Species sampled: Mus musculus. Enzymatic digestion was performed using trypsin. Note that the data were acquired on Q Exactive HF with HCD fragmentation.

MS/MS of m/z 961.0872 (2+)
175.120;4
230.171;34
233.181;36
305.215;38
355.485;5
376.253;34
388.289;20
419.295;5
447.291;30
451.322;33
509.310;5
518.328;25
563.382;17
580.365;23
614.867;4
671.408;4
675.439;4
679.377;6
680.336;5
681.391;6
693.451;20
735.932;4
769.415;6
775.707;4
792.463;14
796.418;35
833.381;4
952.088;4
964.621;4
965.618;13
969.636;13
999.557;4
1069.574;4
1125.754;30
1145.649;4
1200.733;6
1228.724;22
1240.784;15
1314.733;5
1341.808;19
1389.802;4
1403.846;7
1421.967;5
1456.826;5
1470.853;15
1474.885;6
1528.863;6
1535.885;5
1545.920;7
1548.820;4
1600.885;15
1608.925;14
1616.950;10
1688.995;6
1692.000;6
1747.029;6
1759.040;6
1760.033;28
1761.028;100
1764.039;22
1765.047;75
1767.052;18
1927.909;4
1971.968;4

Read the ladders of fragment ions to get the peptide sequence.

The precursor ion at m/z 961.0872 carries charge 2+, so its neutral mass is 1920.160 Da.

Stepping through the y ions from the C-terminus, beginning from water plus a proton (19.018):
y1 451.322: +432.304 = K(+304.21)
y2 580.365: +129.043 = E
y3 693.451: +113.086 = L/I
y4 1125.754: +432.303 = K(+304.21)
y5 1240.784: +115.030 = D
y6 1403.846: +163.062 = Y
y7 1474.885: +71.039 = A
y8 1545.920: +71.035 = A
Last y -> MH+ (whole peptide): 375.25 = A with the terminal +304.21

With a proton (1.007) as the starting point, the b ladder from the N-terminus reads:
b1 376.253: +375.246 = A with the terminal +304.21
b2 447.291: +71.038 = A
b3 518.328: +71.037 = A
b4 681.391: +163.063 = Y
b5 796.418: +115.027 = D
b6 1228.724: +432.306 = K(+304.21)
b7 1341.808: +113.084 = L/I
b8 1470.853: +129.045 = E
Gap from the last b ion to MH+ - H2O: 432.30 = K(+304.21)

Match = (+304.21)-AAAYDK(+304.21)LEK(+304.21), mass (calc.) = 1920.150 Da. Caveat: nothing in these steps tells L from I.

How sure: 99%
Labelled peaks:
305.215  intact tag
376.253  b1
419.295  a2
447.291  b2
451.322  y1
518.328  b3
563.382  y4^2
580.365  y2
614.867  b6^2
671.408  b7^2
675.439  y3-H2O
681.391  b4
693.451  y3
735.932  b8^2
796.418  b5
952.088  precursor-H2O^2
1125.754  y4
1200.733  a6
1228.724  b6
1240.784  y5
1341.808  b7
1403.846  y6
1470.853  b8
1474.885  y7
1545.920  y8